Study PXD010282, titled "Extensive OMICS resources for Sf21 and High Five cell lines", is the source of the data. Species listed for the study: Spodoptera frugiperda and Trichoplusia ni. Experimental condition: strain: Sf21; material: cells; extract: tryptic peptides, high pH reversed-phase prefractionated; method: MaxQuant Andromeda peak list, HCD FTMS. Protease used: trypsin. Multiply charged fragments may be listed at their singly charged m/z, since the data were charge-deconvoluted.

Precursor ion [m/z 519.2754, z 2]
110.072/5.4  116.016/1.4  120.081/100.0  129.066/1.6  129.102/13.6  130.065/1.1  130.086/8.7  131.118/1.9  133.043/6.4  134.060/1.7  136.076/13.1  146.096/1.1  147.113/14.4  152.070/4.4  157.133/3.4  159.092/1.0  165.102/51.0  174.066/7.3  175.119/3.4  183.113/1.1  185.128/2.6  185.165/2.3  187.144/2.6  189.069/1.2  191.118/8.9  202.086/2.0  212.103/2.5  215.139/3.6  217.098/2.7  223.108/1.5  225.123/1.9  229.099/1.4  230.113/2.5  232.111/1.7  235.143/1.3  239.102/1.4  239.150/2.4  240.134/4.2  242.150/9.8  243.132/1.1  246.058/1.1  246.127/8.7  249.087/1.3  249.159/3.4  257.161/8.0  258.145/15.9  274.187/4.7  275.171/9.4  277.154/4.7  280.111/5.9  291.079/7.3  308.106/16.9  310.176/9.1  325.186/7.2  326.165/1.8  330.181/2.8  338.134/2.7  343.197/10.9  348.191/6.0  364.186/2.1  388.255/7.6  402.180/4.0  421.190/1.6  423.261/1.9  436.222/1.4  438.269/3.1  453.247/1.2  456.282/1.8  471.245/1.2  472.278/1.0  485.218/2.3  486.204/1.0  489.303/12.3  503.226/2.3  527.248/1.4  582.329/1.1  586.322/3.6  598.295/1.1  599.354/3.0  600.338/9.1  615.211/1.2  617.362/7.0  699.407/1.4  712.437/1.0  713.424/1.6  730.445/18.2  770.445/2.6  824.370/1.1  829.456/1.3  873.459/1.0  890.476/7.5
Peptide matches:
1) FC[Carbamidomethyl]LQTLQK (very strong)
Formula: C46H76N12O13S; Intensity explained: 59%; Bonds covered: 7 of 7; Observed mass: 1036.536 Da
Interpreted peaks: 120.081 = imm. F, 730.445 = y6, 308.106 = b2, 258.145 = y2-NH3, 147.113 = y1, 129.102 = y1-H2O, 489.303 = y4, 343.197 = int(LQT), 242.150 = int(LQ), 275.171 = y2, 600.338 = y5-NH3, 130.086 = y1-NH3, 257.161 = y2-H2O, 388.255 = y3, 890.476 = y7, 325.186 = int(LQT-H2O), 617.362 = y5, 133.043 = imm. C(cam), 280.111 = a2, 402.180 = int(C[Carbamidomethyl]LQ), 215.139 = int(TL), 599.354 = y5-H2O, 187.144 = int(TL-CO), 212.103 = int(QT-H2O), 230.113 = int(QT), 503.226 = int(C[Carbamidomethyl]LQT), 456.282 = int(LQTL), 421.190 = b3, 713.424 = y6-NH3, 472.278 = y4-NH3, 712.437 = y6-H2O